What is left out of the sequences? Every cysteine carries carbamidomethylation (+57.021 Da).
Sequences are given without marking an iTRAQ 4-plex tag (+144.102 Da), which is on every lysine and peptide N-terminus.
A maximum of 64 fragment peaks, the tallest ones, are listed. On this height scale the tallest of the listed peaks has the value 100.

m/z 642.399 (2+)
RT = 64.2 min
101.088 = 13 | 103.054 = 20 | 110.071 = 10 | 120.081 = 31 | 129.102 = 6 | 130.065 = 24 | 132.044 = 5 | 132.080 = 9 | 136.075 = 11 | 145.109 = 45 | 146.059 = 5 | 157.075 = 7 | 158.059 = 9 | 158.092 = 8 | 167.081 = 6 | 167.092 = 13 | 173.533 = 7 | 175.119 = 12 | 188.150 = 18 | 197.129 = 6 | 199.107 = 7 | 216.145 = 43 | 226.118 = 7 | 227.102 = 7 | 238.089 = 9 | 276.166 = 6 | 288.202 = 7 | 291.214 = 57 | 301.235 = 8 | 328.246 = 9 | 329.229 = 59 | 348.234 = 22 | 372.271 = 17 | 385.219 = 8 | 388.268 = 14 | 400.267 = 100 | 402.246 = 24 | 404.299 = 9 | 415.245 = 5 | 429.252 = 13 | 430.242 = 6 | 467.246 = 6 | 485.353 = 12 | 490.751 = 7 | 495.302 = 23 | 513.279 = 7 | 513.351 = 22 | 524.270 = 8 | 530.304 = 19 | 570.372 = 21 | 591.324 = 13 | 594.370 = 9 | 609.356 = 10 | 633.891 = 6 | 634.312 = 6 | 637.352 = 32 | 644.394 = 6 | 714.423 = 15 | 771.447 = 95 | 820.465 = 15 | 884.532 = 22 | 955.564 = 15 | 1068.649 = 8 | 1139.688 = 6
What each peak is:
  145.109 whole tag
  158.092 y1-NH3
  175.119 y1
  188.150 a1
  216.145 b1
  288.202 y2
  301.235 a2
  329.229 b2
  372.271 a3
  385.219 y3-NH3
  400.267 b3
  402.246 y3
  485.353 a4
  513.279 y4-NH3
  513.351 b4
  530.304 y4
  570.372 b5
  633.891 precursor-NH3++
  714.423 y6
  771.447 y7
  884.532 y8
  955.564 y9
  1068.649 y10
Best candidate: ALALGALQNIR
Match confidence: confident
Molecular formula: C54[13C]3H102N17[15N]O15
Calculated monoisotopic mass: 1282.7843 Da
Explained intensity: 54%
Bond coverage: 9 of 10
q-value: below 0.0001
Protein: Collagen alpha-1(XII) chain (COL12A1, Q99715)
Residues: 2385-2395
Species: Homo sapiens
Precursor neutral mass: 1282.783 Da
Order taken from the database: A6-L7

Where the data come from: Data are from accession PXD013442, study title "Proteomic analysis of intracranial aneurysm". Species: Homo sapiens. Sample conditions: material: brain vessel tissue; groups in itraq mix: control and three intracranial aneurysm subgroups (pooled). Proteolytic enzyme: trypsin. These are HCD spectra acquired on LTQ Orbitrap.